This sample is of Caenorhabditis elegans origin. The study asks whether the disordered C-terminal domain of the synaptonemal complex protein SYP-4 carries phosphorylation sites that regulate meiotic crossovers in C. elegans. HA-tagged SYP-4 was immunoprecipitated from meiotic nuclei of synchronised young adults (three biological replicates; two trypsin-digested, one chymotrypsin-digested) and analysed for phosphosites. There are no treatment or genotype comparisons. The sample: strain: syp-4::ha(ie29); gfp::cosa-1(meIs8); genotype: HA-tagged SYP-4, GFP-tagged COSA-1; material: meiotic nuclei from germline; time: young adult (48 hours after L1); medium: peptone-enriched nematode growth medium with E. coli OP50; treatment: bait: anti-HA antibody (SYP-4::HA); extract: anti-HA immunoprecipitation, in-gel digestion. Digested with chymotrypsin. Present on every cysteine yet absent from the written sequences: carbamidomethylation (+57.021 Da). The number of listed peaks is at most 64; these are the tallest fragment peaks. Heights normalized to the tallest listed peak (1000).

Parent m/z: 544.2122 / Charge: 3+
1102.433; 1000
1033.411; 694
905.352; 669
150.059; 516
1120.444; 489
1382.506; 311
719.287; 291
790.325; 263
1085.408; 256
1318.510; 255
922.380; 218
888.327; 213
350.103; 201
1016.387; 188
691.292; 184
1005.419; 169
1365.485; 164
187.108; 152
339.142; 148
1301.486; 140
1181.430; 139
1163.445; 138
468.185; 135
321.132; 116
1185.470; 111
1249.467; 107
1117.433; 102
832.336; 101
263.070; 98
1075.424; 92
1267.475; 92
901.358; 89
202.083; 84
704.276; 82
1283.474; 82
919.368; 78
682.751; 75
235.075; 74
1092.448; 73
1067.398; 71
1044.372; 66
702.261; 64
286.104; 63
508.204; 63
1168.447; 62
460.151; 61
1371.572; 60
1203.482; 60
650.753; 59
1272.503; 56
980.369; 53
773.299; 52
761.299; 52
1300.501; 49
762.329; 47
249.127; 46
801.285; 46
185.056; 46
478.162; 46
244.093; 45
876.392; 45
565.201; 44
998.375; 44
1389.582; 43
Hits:
1. SNHENHADQSM(ox)DVM [98%]
Molecular formula: C62H95N21O27S2
Calculated monoisotopic mass: 1629.6148 Da
Intensity explained: 75%
Cleavages seen: 11 of 13
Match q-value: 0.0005
Protein's organism: Caenorhabditis elegans
Peptide ends: one end was not made by the enzyme
Annotated peaks: [(150.059, "y1"), (185.056, "b2-NH3"), (202.083, "b2"), (235.075, "int SM(ox)"), (244.093, "int EN"), (249.127, "y2"), (263.070, "int M(ox)D"), (321.132, "b3-H2O"), (339.142, "b3"), (350.103, "int SM(ox)D"), (468.185, "b4"), (478.162, "int DQSM(ox)"), (508.204, "b9-H2O^2"), (565.201, "b5-NH3"), (682.751, "b12-H2O^2"), (691.292, "a6"), (702.261, "b6-NH3"), (719.287, "b6"), (762.329, "a7"), (773.299, "b7-NH3"), (790.325, "b7"), (888.327, "b8-NH3"), (905.352, "b8"), (1005.419, "a9"), (1016.387, "b9-NH3"), (1033.411, "b9"), (1092.448, "a10"), (1102.433, "b10-H2O"), (1120.444, "b10"), (1163.445, "y10"), (1203.482, "b11-CH4SO"), (1249.467, "b11-H2O"), (1267.475, "b11"), (1318.510, "b12-CH4SO"), (1365.485, "b12-NH3"), (1382.506, "b12")]